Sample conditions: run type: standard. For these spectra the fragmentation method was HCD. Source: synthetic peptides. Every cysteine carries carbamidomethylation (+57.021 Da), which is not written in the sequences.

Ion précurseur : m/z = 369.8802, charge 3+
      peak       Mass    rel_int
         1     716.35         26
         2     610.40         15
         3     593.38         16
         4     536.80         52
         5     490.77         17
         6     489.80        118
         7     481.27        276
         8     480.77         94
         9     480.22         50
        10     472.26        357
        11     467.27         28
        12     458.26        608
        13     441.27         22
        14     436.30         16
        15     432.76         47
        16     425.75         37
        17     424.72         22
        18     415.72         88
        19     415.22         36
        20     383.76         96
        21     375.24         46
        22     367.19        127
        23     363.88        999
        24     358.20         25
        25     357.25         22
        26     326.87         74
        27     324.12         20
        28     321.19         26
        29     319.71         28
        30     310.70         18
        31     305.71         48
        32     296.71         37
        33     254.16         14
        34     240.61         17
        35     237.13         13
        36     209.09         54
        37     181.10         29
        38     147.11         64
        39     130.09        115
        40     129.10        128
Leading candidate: EPDRPRPLK
ID confidence: 0.99
Calculated monoisotopic mass: 1106.6196 Da
Precursor mass error: -0.8 ppm
What each peak is:
mz,ion
363.88,precursor-H2O³⁺
472.26,b8-H2O²⁺
481.27,b8²⁺
129.10,y1-H2O
367.19,b6-H2O²⁺
489.80,y8²⁺
130.09,y1-NH3
383.76,y6²⁺
415.72,b7-H2O²⁺
326.87,y8³⁺
147.11,y1
209.09,b2-H2O
480.22,b4-H2O
305.71,y5²⁺
432.76,y7-NH3²⁺
375.24,y6-NH3²⁺
357.25,y3
441.27,y7²⁺
424.72,b7²⁺
324.12,b3-H2O
240.61,b4-H2O²⁺
593.38,y5-NH3
610.40,y5
254.16,int. RP